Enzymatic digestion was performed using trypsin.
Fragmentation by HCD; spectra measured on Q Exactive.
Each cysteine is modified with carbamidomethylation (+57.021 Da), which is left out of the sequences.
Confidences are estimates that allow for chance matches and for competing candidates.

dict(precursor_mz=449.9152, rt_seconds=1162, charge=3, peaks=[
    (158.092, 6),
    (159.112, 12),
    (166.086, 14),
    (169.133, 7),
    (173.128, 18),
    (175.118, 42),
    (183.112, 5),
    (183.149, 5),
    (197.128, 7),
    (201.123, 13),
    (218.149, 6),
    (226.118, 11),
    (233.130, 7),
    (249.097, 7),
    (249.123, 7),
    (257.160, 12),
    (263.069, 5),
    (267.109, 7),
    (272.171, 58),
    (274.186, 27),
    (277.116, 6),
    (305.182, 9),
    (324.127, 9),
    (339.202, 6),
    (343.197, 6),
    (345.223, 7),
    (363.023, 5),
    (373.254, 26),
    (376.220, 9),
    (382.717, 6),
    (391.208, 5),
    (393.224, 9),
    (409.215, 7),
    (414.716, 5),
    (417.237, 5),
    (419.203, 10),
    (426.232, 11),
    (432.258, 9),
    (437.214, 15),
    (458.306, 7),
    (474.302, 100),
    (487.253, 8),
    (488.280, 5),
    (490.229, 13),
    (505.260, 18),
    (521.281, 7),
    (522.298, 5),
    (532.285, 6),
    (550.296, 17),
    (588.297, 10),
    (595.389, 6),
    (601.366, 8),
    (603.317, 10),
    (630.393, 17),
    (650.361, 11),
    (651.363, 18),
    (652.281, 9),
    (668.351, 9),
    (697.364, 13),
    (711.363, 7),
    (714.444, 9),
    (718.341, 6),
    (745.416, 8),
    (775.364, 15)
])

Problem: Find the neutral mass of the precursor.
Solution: 1346.724 Da [(m/z − 1.00728) × 3].

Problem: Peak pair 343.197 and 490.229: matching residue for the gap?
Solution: The peaks are 147.032 apart, matching methionine (M) with oxidation with residue mass 147.035.

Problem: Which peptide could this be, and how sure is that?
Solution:
#1 KVDM[Oxidation]LDGVTVVR	secure, 99%

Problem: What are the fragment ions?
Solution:
- 158.09: y1-NH3
- 175.12: y1
- 257.16: y2-NH3
- 274.19: y2
- 343.20: b3
- 373.25: y3
- 426.23: b4-CH4SO
- 474.30: y4
- 490.23: b4
- 603.32: b5
- 630.39: y6
- 711.36: b7-CH4SO
- 718.34: b6
- 745.42: y7
- 775.36: b7

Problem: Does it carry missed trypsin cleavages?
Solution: 1, on the C-terminal side of K1.

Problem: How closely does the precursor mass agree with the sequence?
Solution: Calculated m/z 449.9149 implies an error of +0.7 ppm.

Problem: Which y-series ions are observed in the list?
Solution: y1, y2, y3, y4, y6 and y7.